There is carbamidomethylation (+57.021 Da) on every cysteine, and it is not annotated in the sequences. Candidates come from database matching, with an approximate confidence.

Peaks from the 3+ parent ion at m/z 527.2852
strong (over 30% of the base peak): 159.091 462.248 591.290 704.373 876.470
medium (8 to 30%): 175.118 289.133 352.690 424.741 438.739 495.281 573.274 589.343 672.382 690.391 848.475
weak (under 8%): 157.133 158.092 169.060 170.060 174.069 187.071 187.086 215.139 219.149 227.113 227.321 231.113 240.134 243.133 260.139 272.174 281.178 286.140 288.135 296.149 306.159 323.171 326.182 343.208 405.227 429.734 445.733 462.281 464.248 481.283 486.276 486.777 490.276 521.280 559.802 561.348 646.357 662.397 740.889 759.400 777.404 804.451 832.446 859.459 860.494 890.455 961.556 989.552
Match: VSRFVTWIEGVMR 99%
Modified residues: none; Theoretical neutral mass: 1578.8341 Da; Precursor error: -0.2 ppm; Share of listed intensity explained: 86%; Backbone bonds with an ion: 11 of 12; Observed mass: 1578.834 Da
Interpreted peaks: 158.09 (y1-17), 159.09 (Imm-W), 169.06 (int. EG-18), 175.12 (y1), 187.07 (int. EG), 215.14 (int. IE-28), 231.11 (int. VM), 243.13 (int. IE), 260.14 (int. TW-28), 286.14 (int. EGV), 288.14 (int. TW), 289.13 (y2-17), 296.15 (y5^2), 306.16 (y2), 326.18 (b3-17), 343.21 (b3), 352.69 (y6^2), 405.23 (y3), 429.73 (b7-18^2), 438.74 (b7^2), 445.73 (y7^2), 462.25 (y4), 462.28 (a4), 486.28 (b8-18^2), 486.78 (b8-18^2 M+1), 490.28 (b4), 495.28 (b8^2), 521.28 (parent-18^3), 559.80 (b9^2), 561.35 (a5), 573.27 (y5-18), 589.34 (b5), 591.29 (y5), 662.40 (a6), 672.38 (b6-18), 690.39 (b6), 704.37 (y6), 740.89 (y12^2), 848.48 (a7), 876.47 (b7), 890.46 (y7), 961.56 (a8), 989.55 (b8)

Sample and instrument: The sample: material: plasma. Proteins were subjected to digestion with trypsin. For these spectra the fragmentation method was HCD.